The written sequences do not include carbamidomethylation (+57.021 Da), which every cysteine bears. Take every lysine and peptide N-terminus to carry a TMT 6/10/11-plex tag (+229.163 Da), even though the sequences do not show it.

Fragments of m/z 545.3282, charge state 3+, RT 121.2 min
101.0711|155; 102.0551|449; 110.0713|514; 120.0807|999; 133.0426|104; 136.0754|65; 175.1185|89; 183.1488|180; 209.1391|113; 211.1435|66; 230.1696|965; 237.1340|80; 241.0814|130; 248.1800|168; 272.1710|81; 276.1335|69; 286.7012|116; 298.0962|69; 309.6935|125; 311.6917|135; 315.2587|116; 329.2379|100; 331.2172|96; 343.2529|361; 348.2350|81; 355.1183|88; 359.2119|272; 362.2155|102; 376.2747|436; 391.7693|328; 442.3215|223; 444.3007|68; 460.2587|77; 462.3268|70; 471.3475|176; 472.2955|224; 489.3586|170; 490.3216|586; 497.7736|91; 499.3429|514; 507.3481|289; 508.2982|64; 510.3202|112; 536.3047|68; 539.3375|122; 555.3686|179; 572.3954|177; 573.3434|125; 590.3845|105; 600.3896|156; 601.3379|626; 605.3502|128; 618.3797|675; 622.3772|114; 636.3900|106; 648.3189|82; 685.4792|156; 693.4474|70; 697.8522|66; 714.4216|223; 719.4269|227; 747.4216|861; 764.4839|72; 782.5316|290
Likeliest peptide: VIPPGAFSPYK - very high
Elemental formula: C74[13C]8H126N14[15N]2O18
Monoisotopic mass: 1632.9645 Da
Share of listed intensity explained: 28%
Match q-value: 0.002
Species: Mus musculus
Stretches of unproven order: P3-G5
Assigned peaks:
376.2747	y1
539.3375	y2
636.3900	y3
362.2155	y4^2
329.2379	b1
442.3215	b2
693.4474	b5
764.4839	b6
618.3797	y3-H2O
120.0807	Imm-F
136.0754	Imm-Y
230.1696	whole tag

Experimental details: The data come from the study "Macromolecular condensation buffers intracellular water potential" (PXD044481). The biological material was derived from Mus musculus. The sample: material: primary lung fibroblasts; tmt channels: control, hypoosmotic, hyperosmotic, low temperature, high temperature (duplicates) mixed in one run. The digestion used trypsin. Fragmentation by HCD; spectra measured on Q Exactive.